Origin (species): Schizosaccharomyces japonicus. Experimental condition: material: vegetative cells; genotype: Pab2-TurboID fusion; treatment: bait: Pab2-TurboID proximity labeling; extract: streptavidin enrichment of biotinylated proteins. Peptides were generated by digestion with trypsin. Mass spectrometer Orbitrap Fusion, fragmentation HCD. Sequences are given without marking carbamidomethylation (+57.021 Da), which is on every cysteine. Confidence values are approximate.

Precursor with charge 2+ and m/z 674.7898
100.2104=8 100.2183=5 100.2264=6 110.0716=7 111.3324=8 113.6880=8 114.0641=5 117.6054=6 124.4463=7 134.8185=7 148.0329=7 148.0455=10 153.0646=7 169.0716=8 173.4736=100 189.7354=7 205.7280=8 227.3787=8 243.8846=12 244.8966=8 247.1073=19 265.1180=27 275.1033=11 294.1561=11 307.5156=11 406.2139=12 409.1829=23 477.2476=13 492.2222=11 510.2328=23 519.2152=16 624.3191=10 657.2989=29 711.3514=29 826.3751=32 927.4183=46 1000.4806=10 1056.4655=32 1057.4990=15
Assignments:
406.2139	y3
477.2476	y4
624.3191	y5
711.3514	y6
826.3751	y7
927.4183	y8
1056.4655	y9
275.1033	b2-18
265.1180	a2
Proposed peptides:
- EYETDSFAMQK (confidence 0.99)
Elemental formula: C58H85N13O22S; Calculated monoisotopic mass: 1347.5653 Da; Bond coverage: 7 of 10; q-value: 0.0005; Protein: adenine phosphoribosyltransferase (apt1, B6JZ35); Neutral mass: 1347.565 Da; Residues the ladder does not order: E1-Y2, M9-K11